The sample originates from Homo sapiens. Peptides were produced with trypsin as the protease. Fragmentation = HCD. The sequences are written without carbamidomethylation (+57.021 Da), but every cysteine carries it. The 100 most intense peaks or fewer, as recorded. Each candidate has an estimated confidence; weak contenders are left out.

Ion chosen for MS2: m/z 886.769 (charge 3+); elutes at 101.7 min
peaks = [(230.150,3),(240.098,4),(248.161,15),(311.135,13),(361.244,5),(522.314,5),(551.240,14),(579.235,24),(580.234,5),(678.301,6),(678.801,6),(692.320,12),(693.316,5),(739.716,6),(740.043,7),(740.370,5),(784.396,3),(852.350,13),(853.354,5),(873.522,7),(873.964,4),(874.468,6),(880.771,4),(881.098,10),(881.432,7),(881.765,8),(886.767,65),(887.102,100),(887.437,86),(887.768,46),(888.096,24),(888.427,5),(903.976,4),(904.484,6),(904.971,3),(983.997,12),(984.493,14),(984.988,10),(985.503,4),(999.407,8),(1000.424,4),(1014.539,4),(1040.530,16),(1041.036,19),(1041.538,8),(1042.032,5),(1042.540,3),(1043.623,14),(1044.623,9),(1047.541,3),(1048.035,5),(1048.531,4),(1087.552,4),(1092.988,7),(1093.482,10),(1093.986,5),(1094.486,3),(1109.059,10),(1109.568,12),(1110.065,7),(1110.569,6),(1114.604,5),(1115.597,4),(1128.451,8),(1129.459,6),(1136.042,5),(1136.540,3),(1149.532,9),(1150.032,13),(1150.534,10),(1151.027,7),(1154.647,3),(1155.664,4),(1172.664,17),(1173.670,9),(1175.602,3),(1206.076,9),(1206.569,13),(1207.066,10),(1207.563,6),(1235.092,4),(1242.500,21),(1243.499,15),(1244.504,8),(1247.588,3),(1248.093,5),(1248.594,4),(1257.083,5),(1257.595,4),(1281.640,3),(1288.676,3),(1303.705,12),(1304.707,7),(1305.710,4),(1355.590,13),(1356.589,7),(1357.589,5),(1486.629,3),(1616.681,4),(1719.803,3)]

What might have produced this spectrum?
(-17.03)-QQAMHLCFENLMEGIERNLLTK
Confidence in the match: 99%

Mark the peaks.
230.15: y(2)-H2O
240.10: b(2)
248.16: y(2)
311.14: b(3)
361.24: y(3)
522.31: y(9)(2+)
551.24: a(5)
579.24: b(5)
580.23: b(5) isotope
678.30: b(11)(2+)
678.80: b(11)(2+) isotope
692.32: b(6)
852.35: b(7)
853.35: b(7) isotope
873.52: y(7)
880.77: parent-H2O(3+)
881.10: parent-NH3(3+)
881.43: parent-NH3(3+) isotope
881.77: parent-NH3(3+) 2nd isotope
886.77: parent(3+)
887.10: parent(3+) isotope
887.44: parent(3+) 2nd isotope
887.77: parent(3+) 3rd isotope
903.98: y(15)(2+)
904.48: y(15)(2+) isotope
984.00: y(16)(2+)
984.49: y(16)(2+) isotope
984.99: y(16)(2+) 2nd isotope
999.41: b(8)
1040.53: y(17)(2+)
1041.04: y(17)(2+) isotope
1041.54: y(17)(2+) 2nd isotope
1042.03: y(17)(2+) 3rd isotope
1043.62: y(9)
1044.62: y(9) isotope
1092.99: b(18)(2+)
1093.48: b(18)(2+) isotope
1093.99: b(18)(2+) 2nd isotope
1094.49: b(18)(2+) 3rd isotope
1109.06: y(18)(2+)
1109.57: y(18)(2+) isotope
1110.07: y(18)(2+) 2nd isotope
1110.57: y(18)(2+) 3rd isotope
1128.45: b(9)
1129.46: b(9) isotope
1149.53: b(19)(2+)
1150.03: b(19)(2+) isotope
1150.53: b(19)(2+) 2nd isotope
1151.03: b(19)(2+) 3rd isotope
1154.65: y(10)-H2O
1172.66: y(10)
1173.67: y(10) isotope
1206.08: b(20)(2+)
1206.57: b(20)(2+) isotope
1207.07: b(20)(2+) 2nd isotope
1207.56: b(20)(2+) 3rd isotope
1242.50: b(10)
1243.50: b(10) isotope
1244.50: b(10) 2nd isotope
1247.59: b(21)-H2O(2+)
1248.09: b(21)-H2O(2+) isotope
1248.59: b(21)-H2O(2+) 2nd isotope
1303.71: y(11)
1304.71: y(11) isotope
1305.71: y(11) 2nd isotope
1355.59: b(11)
1356.59: b(11) isotope
1357.59: b(11) 2nd isotope
1486.63: b(12)

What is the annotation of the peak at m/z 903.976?
m/z 903.976 is labelled y(15)(2+), which refers to the last 15 residues (FENLMEGIERNLLTK), charge 2+.